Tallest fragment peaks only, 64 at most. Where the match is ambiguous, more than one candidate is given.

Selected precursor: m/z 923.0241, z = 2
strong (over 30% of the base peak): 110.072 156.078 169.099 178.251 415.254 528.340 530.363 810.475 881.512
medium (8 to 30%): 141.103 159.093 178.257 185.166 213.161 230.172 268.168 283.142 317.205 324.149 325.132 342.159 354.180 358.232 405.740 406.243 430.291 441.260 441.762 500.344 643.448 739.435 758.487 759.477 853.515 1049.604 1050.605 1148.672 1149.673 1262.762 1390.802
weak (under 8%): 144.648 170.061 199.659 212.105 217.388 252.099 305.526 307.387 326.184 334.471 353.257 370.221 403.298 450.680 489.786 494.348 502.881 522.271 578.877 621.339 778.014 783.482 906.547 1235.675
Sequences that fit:
1. [TMT6plex]-QGLPGGAAPAVIELWH (prob. 0.99)
Modified residues: a TMT 6/10/11-plex tag on the N-terminus; Formula: C83[13C]4H134N21[15N]O22; Explained intensity: 59%; From protein: Extracellular solute-binding protein family 1 (Dhaf_4723, B8FYW6); Residues: 34-49; Protein's organism: Desulfitobacterium hafniense; Observed mass: 1844.034 Da
Identified fragments: 110.072: imm H | 141.103: AP-CO internal | 156.078: y1 | 159.093: imm W | 169.099: AP internal | 185.166: VI-CO internal | 212.105: PGG internal | 213.161: VI internal | 230.172: tag ion | 268.168: GLP internal | 283.142: PGGA internal | 324.149: y2-H2O | 342.159: y2 | 354.180: PGGAA internal | 358.232: b1 | 415.254: b2 | 500.344: a3 | 528.340: b3 | 739.435: b6 | 810.475: b7 | 853.515: a8 | 881.512: b8 | 1049.604: b10 | 1148.672: b11 | 1390.802: b13

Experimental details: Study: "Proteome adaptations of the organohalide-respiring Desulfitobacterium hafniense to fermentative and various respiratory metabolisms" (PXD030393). The analysed material came from Desulfitobacterium hafniense DCB-2. The protein sample was treated with trypsin for digestion. Acquired on Orbitrap Fusion Lumos with HCD.